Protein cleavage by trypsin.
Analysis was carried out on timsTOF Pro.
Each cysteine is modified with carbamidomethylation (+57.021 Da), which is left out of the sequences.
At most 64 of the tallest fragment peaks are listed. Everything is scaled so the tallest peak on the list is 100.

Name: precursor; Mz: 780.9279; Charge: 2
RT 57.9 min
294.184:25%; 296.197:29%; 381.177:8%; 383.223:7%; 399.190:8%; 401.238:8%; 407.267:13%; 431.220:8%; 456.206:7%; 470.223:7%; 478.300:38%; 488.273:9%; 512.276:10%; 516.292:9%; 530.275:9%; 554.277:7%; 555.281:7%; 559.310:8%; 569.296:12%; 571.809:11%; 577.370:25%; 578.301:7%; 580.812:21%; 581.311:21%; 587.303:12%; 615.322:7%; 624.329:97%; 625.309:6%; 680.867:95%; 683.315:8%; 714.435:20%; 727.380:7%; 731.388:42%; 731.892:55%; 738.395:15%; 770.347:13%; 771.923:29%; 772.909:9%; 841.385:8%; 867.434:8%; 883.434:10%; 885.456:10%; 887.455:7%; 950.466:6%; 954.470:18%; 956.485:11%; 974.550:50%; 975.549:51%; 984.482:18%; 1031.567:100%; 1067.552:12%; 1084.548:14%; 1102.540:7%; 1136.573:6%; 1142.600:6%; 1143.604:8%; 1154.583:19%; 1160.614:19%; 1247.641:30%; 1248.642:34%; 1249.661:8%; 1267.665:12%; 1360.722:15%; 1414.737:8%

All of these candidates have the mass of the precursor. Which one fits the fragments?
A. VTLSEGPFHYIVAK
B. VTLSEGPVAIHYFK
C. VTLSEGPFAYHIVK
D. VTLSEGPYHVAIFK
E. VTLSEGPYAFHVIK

Choice D (VTLSEGPYHVAIFK). Matched b and y ions per candidate: 14 for A, 16 for B, 14 for C, 22 for D and 15 for E.

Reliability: 0.99
Peaks accounted for: 294.184 [y2] | 296.197 [b3-H2O] | 383.223 [b4-H2O] | 401.238 [b4] | 407.267 [y3] | 478.300 [y4] | 512.276 [b5-H2O] | 516.292 [y9²⁺] | 530.275 [b5] | 559.310 [a6] | 569.296 [b6-H2O] | 571.809 [y10-H2O²⁺] | 577.370 [y5] | 580.812 [y10²⁺] | 581.311 [y10²⁺ iso1] | 587.303 [b6] | 615.322 [y11-H2O²⁺] | 624.329 [y11²⁺] | 680.867 [y12²⁺] | 714.435 [y6] | 731.388 [y13²⁺] | 731.892 [y13²⁺ iso1] | 771.923 [precursor-H2O²⁺] | 956.485 [a9] | 974.550 [y8] | 975.549 [y8 iso1] | 984.482 [b9] | 1031.567 [y9] | 1136.573 [b11-H2O] | 1142.600 [y10-H2O] | 1143.604 [y10-NH3] | 1154.583 [b11] | 1160.614 [y10] | 1247.641 [y11] | 1248.642 [y11 iso1] | 1249.661 [b12-H2O] | 1267.665 [b12] | 1360.722 [y12] | 1414.737 [b13]